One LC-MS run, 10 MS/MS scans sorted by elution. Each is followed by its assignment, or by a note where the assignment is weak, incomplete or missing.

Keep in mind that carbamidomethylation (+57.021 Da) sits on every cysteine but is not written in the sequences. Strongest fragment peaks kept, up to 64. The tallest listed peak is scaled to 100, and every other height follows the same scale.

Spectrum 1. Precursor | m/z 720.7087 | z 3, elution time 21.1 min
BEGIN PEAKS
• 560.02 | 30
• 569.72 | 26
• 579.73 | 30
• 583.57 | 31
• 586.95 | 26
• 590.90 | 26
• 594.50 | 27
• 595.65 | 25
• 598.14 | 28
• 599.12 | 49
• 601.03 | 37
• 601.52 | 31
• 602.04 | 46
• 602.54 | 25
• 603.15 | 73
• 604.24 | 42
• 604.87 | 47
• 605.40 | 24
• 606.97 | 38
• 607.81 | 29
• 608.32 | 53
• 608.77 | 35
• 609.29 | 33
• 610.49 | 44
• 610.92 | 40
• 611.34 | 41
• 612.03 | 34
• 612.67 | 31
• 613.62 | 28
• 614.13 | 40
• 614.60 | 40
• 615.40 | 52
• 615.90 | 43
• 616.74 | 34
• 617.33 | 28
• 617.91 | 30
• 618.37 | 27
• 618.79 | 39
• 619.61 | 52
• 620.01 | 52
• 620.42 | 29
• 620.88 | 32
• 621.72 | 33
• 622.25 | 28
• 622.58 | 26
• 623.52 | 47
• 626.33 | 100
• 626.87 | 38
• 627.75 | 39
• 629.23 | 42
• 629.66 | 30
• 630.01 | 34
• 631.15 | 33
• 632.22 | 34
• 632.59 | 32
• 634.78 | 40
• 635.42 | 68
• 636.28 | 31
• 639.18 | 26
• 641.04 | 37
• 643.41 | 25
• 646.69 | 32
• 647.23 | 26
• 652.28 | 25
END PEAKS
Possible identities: not identified

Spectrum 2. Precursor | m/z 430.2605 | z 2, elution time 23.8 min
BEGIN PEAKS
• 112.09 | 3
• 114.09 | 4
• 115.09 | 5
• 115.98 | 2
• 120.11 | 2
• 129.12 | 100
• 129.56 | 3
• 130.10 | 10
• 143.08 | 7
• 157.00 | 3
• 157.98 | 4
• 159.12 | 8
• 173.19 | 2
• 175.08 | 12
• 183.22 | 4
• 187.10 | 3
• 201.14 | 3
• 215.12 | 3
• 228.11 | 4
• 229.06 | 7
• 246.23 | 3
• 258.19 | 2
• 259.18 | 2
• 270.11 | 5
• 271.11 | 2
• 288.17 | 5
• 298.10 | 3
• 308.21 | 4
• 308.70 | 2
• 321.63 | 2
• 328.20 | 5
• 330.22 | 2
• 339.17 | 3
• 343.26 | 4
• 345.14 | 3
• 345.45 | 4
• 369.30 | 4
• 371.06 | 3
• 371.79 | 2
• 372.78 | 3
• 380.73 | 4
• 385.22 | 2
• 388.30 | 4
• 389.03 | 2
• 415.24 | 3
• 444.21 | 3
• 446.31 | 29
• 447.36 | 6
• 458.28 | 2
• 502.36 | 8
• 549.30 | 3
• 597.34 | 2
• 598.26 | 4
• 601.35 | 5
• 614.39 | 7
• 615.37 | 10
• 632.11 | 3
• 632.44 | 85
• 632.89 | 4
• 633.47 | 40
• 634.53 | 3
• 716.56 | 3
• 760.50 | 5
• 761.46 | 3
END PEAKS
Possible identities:
1. VKWTVAR | 95%
Calculated monoisotopic mass: 858.5076 Da
Peak identities:
- W immonium, 159.12
- y1+, 175.08
- y2+, 246.23
- y3-NH3+, 328.20
- y4+, 446.31
- y4+ iso1, 447.36
- b5-NH3+, 597.34
- y5-NH3+, 615.37
- y5+, 632.44
- y6+, 760.50

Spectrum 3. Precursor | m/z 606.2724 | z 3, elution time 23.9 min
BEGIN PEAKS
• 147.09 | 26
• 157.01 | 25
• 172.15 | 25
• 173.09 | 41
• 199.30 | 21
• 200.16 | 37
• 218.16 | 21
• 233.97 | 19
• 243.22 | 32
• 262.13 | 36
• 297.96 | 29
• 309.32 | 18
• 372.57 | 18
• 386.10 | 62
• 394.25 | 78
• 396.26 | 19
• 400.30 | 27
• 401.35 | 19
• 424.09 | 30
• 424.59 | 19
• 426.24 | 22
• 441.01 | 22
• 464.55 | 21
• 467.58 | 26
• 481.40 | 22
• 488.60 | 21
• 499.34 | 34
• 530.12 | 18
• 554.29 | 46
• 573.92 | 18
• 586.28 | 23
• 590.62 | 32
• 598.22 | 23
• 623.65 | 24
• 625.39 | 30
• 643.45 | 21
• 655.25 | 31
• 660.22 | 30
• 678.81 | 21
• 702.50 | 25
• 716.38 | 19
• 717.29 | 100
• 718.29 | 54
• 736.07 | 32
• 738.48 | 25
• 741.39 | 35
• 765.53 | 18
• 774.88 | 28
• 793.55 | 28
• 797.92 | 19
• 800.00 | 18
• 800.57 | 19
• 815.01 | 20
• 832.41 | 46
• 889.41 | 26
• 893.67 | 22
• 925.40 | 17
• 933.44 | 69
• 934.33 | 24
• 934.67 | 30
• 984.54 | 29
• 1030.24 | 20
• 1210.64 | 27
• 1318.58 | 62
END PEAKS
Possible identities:
1. LSAKVPAGCTDYCCSK | 99%
Calculated monoisotopic mass: 1815.7954 Da
Peak identities:
- y1+, 147.09
- a2+, 173.09
- y3+, 394.25
- b4+, 400.30
- b5-H2O+, 481.40
- b5+, 499.34
- y4+, 554.29
- y11++, 660.22
- y5+, 717.29
- y5+ iso1, 718.29
- y14-H2O++, 800.00
- y6+, 832.41
- y7+, 933.44
- y7+ iso1, 934.33
- y11+, 1318.58

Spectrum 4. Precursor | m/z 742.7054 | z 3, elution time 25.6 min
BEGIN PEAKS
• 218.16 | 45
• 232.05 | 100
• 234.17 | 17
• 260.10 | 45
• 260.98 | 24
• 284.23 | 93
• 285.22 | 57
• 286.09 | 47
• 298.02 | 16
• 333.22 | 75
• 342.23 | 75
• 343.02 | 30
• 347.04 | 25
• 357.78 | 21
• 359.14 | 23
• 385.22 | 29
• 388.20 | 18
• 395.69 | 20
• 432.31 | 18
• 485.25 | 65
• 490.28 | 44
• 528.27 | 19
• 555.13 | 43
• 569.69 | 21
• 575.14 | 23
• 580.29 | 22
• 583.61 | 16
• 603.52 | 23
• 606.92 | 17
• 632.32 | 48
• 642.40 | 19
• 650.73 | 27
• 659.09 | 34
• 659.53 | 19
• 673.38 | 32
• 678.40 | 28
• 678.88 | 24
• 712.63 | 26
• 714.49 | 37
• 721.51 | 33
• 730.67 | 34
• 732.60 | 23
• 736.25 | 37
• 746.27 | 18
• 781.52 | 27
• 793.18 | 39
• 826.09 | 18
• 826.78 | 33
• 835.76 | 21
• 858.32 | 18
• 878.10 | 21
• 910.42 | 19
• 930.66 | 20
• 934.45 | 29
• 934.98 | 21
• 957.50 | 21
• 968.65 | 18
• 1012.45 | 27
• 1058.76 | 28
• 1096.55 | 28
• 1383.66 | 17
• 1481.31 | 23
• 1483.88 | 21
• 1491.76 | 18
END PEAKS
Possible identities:
1. VCVLGDVKHCEQAGAIGVDAK | 99%
Calculated monoisotopic mass: 2225.0933 Da
Protein: Ribosomal protein (CHLRE_02g101350v5, A8I4T2)
Position in protein: 64-84
Peak identities:
- y2+, 218.16
- a2+, 232.05
- b2+, 260.10
- y3+, 333.22
- b3+, 359.14
- y4+, 432.31
- b18+++, 632.32
- y7+, 673.38
- y13++, 678.40
- y17++, 878.10
- y18++, 934.45
- y14+, 1483.88

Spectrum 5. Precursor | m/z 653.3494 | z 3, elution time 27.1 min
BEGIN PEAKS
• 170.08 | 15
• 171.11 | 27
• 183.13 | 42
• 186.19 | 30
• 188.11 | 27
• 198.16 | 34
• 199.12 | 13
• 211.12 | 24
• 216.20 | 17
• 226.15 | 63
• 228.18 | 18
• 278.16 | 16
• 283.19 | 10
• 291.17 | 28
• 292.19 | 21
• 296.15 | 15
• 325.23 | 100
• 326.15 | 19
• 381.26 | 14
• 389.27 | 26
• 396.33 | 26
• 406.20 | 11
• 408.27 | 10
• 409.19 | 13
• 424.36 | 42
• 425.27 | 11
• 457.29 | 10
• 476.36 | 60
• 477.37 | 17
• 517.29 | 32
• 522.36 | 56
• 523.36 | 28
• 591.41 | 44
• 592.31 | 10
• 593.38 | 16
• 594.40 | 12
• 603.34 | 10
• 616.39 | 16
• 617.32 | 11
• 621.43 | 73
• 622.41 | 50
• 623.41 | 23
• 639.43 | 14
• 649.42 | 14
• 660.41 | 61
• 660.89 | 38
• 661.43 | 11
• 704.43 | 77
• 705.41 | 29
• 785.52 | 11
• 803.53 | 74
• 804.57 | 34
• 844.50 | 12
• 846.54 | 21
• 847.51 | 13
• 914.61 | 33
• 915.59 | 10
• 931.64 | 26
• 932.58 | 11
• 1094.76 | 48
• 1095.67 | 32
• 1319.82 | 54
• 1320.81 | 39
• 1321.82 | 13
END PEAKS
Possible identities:
1. QSPINVPQYQVLDGKGSK | 99%
Calculated monoisotopic mass: 1957.0269 Da
Protein: Carbonic anhydrase 1 (CAH1, P20507)
Position in protein: 67-84
Peak identities:
- a2+, 188.11
- b2-H2O+, 198.16
- b2+, 216.20
- y3+, 291.17
- b3-NH3+ or y6++, 296.15
- b4-H2O+, 408.27
- b4-NH3+, 409.19
- y9-H2O++, 457.29
- y5+, 476.36
- y5+ iso1, 477.37
- b5-H2O+, 522.36
- y6+, 591.41
- y6+ iso1, 592.31
- b6-H2O+, 621.43
- b6+, 639.43
- y12++, 660.41
- y7+, 704.43
- y7+ iso1, 705.41
- y8-H2O+, 785.52
- y8+, 803.53
- y8+ iso1, 804.57
- b8-H2O+, 846.54
- y9+, 931.64
- y9+ iso1, 932.58
- y10+, 1094.76
- y10+ iso1, 1095.67
- y12+, 1319.82
- y12+ iso1, 1320.81

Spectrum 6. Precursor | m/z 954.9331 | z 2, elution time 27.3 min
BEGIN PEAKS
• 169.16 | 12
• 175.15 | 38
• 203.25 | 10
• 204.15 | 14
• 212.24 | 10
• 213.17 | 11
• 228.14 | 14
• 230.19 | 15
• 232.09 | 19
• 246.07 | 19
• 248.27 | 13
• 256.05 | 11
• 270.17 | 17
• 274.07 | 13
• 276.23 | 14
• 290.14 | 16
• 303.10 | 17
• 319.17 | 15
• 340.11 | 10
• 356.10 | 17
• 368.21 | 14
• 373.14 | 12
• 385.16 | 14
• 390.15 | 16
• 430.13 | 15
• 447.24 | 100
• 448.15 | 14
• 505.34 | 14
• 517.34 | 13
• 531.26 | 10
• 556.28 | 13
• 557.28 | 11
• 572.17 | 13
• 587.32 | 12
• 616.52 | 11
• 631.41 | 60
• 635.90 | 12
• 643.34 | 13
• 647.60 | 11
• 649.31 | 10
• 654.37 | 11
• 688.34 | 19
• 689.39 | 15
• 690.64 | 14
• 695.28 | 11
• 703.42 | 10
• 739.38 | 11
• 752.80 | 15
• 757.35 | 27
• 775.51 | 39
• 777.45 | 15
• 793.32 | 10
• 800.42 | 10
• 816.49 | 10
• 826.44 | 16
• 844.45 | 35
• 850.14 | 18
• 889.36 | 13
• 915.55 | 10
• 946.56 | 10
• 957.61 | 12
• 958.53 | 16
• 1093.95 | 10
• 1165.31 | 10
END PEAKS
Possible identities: no peptide assigned

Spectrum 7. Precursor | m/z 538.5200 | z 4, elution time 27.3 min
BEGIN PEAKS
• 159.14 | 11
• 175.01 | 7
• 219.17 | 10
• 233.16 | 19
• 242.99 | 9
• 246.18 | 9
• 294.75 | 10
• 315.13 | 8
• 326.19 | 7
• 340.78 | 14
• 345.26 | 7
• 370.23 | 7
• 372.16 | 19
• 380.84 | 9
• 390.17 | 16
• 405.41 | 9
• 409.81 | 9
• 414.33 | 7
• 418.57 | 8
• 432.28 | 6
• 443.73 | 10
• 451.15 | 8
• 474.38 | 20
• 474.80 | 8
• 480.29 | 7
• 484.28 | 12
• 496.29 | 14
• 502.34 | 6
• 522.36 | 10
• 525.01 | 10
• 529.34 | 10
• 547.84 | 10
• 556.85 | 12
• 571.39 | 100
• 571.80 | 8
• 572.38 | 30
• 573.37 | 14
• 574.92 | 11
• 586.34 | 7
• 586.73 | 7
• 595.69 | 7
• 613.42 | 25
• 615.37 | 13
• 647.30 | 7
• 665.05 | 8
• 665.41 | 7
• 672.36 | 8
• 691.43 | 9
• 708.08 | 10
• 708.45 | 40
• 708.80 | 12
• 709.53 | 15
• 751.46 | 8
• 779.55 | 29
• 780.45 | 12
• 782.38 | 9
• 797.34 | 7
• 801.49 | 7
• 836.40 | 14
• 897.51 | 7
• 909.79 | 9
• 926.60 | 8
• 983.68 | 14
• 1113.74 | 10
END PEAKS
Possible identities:
1. TGNSKGYAFIEFQHPEVAR | 99%
Calculated monoisotopic mass: 2150.0545 Da
Protein: Uncharacterized protein (CHLRE_08g368500v5, A8J450)
Position in protein: 61-79
Peak identities:
- b2+, 159.14
- y2+, 246.18
- y3+, 345.26
- y4+, 474.38
- y9++, 556.85
- y5+, 571.39
- y10++, 613.42
- y17+++, 665.41
- b7-NH3+ or y6-NH3+, 691.43
- y6+ or b7+, 708.45
- a8+, 751.46
- b8+, 779.55
- b8+ iso1, 780.45
- y7+, 836.40
- b9+, 926.60
- y8+, 983.68

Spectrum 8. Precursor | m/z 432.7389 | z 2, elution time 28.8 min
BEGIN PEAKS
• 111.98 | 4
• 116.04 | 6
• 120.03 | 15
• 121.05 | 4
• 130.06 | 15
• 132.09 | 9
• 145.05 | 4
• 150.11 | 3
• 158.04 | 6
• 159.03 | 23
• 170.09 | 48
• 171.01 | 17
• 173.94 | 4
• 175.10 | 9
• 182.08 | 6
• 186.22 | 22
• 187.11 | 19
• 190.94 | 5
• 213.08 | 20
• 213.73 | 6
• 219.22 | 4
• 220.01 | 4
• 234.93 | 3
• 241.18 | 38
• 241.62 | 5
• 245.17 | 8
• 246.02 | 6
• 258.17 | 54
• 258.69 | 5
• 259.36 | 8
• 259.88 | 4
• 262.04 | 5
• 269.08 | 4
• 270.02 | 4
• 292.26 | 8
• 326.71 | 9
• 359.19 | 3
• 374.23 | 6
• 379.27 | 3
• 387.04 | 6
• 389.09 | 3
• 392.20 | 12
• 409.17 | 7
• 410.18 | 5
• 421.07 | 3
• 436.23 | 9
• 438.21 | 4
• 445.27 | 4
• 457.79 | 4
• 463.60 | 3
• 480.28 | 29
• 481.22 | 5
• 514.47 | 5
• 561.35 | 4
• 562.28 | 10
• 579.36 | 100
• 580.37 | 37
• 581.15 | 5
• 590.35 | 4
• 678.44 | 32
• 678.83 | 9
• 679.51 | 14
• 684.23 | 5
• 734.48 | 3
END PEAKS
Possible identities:
1. WVVAFSR | 99%
Calculated monoisotopic mass: 863.4654 Da
Protein: Uncharacterized protein (CHLRE_16g663400v5, A0A2K3CTQ2)
Position in protein: 213-219
Peak identities:
- F immonium, 120.03
- y1+, 175.10
- y2-NH3+, 245.17
- a2+, 258.17
- y3-NH3+, 392.20
- y3+, 409.17
- b4-H2O+, 438.21
- y4+, 480.28
- y4+ iso1, 481.22
- y5-H2O+, 561.35
- y5-NH3+, 562.28
- y5+, 579.36
- y5+ iso1, 580.37
- y6+, 678.44

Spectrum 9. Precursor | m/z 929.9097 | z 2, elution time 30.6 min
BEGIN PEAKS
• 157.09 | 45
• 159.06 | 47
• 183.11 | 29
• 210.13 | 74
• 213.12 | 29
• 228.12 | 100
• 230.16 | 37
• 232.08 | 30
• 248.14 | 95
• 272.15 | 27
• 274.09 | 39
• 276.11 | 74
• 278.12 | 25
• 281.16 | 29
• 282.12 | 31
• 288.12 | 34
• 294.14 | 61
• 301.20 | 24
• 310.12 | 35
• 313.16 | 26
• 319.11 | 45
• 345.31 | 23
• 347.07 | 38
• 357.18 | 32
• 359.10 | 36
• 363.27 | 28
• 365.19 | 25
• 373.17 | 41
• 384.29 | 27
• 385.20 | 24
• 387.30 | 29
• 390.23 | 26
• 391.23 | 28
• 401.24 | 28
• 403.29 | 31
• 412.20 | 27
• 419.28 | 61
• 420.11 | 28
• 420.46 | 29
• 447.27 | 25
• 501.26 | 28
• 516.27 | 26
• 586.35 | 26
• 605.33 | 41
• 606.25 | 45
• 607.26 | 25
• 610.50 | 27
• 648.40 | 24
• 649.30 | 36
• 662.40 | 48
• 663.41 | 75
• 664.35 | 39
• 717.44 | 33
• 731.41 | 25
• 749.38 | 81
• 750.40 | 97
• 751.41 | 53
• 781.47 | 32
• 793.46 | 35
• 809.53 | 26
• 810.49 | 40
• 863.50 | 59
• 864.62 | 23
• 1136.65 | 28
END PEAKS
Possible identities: no reliable match

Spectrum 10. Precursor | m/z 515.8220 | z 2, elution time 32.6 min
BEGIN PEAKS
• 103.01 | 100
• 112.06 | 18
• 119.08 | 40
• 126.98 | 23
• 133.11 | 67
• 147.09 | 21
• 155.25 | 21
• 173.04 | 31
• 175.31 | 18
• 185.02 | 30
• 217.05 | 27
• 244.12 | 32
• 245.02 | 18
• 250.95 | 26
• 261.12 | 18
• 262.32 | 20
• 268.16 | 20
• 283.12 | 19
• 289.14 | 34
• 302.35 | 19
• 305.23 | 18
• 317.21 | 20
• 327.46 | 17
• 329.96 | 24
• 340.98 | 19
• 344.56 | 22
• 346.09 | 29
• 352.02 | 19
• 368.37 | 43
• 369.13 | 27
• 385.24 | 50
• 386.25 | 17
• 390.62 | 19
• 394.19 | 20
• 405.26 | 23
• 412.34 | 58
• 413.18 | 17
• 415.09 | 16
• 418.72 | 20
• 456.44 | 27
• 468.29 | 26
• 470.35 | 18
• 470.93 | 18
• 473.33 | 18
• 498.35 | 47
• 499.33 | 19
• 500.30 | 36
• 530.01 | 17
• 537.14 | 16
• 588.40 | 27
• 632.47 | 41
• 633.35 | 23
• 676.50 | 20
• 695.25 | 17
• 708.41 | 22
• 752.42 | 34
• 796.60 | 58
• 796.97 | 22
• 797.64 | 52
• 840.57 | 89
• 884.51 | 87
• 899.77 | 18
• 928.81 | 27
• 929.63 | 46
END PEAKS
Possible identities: unidentified

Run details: Taxon: Chlamydomonas reinhardtii. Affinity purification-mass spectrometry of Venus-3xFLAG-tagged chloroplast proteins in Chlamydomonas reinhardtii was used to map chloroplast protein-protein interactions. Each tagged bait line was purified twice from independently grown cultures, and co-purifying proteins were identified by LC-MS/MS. Sample conditions: material: cells; genotype: expressing Venus-3xFLAG-tagged chloroplast protein; treatment: anti-FLAG affinity purification; medium: TP medium, air bubbling, 150 umol photons m-2 s-1 light; extract: FLAG pull-down eluate, in-gel tryptic digest. Protein digestion was performed with trypsin. Mass spectrometer: Orbitrap Fusion Lumos. Low-resolution MS/MS; allow 0.5 m/z on fragment masses.